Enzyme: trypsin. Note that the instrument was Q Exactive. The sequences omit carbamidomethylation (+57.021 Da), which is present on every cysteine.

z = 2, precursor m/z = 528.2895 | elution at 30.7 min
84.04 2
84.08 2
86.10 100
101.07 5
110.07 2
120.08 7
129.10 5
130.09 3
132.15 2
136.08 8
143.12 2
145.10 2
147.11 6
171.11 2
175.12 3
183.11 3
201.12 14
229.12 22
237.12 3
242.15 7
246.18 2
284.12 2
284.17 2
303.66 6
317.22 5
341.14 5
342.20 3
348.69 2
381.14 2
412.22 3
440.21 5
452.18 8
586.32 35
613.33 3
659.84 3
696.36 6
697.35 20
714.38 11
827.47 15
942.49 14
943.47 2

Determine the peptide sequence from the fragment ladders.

Precursor m/z = 528.2895, charge = 2+, neutral mass = 1054.564 Da.

Reading the y ions from the C-terminus, with water plus a proton (19.018) as the start:
y1 147.11: +128.09 = K
y2 246.18: +99.07 = V
y3 317.22: +71.04 = A
y ion 586.32: +269.10 = an unread stretch
y ion 714.38: +128.06 = Q
y ion 827.47: +113.09 = L/I
y ion 942.49: +115.02 = D
Last y ion to whole peptide (MH+): 113.08 = L/I

Reading the b ions from the N-terminus, with a proton (1.007) as the start:
b2 229.12: +228.11 = a gap (could be D + L/I, or E + V, or M + P, in either order)
b3 342.20: +113.08 = L/I

Combined: LDLQ<gap 269.10>AVK. These steps give only the mass of each gap. L stands for leucine or isoleucine, which have the same mass.

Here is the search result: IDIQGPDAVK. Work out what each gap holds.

GPD weighs 269.101, for the gap of 269.10.
Total: 1054.566 Da calculated, 1054.564 Da from the precursor.

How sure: 0.99
Annotated peaks: {"y1": 147.11, "y2": 246.18, "y3": 317.22, "y6": 586.32, "y7": 714.38, "y8": 827.47, "y9": 942.49, "b2": 229.12, "b3": 342.20, "y1-H2O": 129.10, "y1-NH3": 130.09, "y7-H2O": 696.36, "y7-NH3": 697.35, "y7-H2O(2+)": 348.69, "a2": 201.12, "internal-AV-CO": 143.12, "internal-AV": 171.11, "internal-IQ": 242.15, "internal-PDA": 284.12, "internal-GPDA": 341.14, "Imm-Q-NH3": 84.04, "Imm-K-NH3": 84.08, "Imm-L/I": 86.10, "Imm-Q": 101.07}